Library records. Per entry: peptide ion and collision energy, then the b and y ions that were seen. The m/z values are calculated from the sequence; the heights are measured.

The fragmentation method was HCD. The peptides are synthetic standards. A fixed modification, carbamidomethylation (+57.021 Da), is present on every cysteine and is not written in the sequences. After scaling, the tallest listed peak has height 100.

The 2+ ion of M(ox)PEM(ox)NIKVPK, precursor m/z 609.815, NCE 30
{147.1128, 13} "y_1"
{244.1656, 100} "y_2"
{245.0954, 6} "b_2"
{343.2340, 16} "y_3"
{374.1380, 3} "b_3"
{536.2970, 12} "y_9^2+"
{748.3004, 5} "b_6"
{876.3954, 4} "b_7"
{974.5339, 4} "y_8"
{975.4638, 23} "b_8"

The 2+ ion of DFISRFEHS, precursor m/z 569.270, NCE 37
{106.0499, 3} "y_1"
{243.1088, 67} "y_2"
{263.1026, 77} "b_2"
{338.1641, 1} "y_5^2+"
{372.1514, 6} "y_3"
{376.1867, 10} "b_3"
{381.6801, 3} "y_6^2+"
{438.2221, 12} "y_7^2+"
{463.2187, 4} "b_4"
{511.7563, 13} "y_8^2+"
{516.7485, 10} "b_8^2+"
{519.2198, 6} "y_4"
{619.3198, 33} "b_5"
{675.3209, 21} "y_5"
{762.3529, 84} "y_6"
{766.3882, 15} "b_6"
{875.4370, 62} "y_7"
{895.4308, 100} "b_7"
{1022.5054, 1} "y_8"
{1032.4897, 2} "b_8"

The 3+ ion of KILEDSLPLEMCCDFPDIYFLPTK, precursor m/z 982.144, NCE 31
{147.1128, 12} "y_1"
{242.1863, 2} "b_2"
{248.1605, 11} "y_2"
{300.1736, 3} "b_5^2+"
{345.2133, 100} "y_3"
{355.2704, 3} "b_3"
{448.7580, 7} "b_8^2+"
{458.2973, 31} "y_4"
{484.3130, 4} "b_4"
{547.3000, 14} "y_9^2+"
{569.8214, 5} "b_10^2+"
{599.3399, 7} "b_5"
{605.3657, 13} "y_5"
{620.8342, 4} "y_10^2+"
{686.3719, 7} "b_6"
{768.4291, 22} "y_6"
{799.4560, 69} "b_7"
{838.3784, 2} "y_13^2+"
{881.5131, 11} "y_7"
{996.5400, 8} "y_8"
{1009.5928, 16} "b_9"
{1073.4883, 6} "y_17^2+"
{1093.5928, 70} "y_9"
{1138.6354, 27} "b_10"
{1240.6613, 16} "y_10"
{1269.6759, 15} "b_11"
{1355.6882, 13} "y_11"
{1429.7065, 5} "b_12"
{1515.7189, 11} "y_12"
{1675.7495, 5} "y_13"
{1851.8325, 3} "b_15"